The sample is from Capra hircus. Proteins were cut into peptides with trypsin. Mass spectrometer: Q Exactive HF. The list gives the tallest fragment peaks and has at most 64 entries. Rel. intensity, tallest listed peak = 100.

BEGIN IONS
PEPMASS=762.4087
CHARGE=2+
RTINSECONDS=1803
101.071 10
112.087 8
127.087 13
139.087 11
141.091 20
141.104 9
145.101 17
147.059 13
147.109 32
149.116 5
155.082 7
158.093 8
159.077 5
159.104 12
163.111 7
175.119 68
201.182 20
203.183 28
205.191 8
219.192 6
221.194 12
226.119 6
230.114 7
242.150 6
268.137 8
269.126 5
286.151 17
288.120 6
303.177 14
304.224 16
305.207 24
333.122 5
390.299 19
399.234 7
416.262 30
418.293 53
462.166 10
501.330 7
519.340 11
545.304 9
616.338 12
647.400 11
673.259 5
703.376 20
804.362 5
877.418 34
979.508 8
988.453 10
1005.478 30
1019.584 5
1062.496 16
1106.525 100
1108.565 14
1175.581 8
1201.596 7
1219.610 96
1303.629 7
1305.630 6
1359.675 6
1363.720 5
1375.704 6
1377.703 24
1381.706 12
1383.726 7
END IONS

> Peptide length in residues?
It has 10 residues.

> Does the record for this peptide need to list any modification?
Yes. The peptide carries the following: an iTRAQ 8-plex tag on the N-terminus and propionamide on C4.

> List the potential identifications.
[+304.2054]-ITQC[+71.0371]SAEIQR
Match probability: 0.90

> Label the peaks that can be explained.
m/z 101.07: imm(Q)
m/z 112.09: imm(R-NH3)
m/z 158.09: y1-NH3
m/z 159.08: internal SA
m/z 175.12: y1
m/z 230.11: internal TQ
m/z 242.15: internal IQ
m/z 286.15: y2-NH3
m/z 288.12: internal SAE
m/z 303.18: y2
m/z 333.12: internal C[+71.0371]SA
m/z 390.30: a1
m/z 399.23: y3-NH3
m/z 416.26: y3
m/z 418.29: b1
m/z 462.17: internal C[+71.0371]SAE
m/z 501.33: b2-H2O
m/z 519.34: b2
m/z 545.30: y4
m/z 616.34: y5
m/z 647.40: b3
m/z 703.38: y6
m/z 877.42: y7
m/z 979.51: b6
m/z 988.45: y8-NH3
m/z 1005.48: y8
m/z 1106.53: y9
m/z 1108.57: b7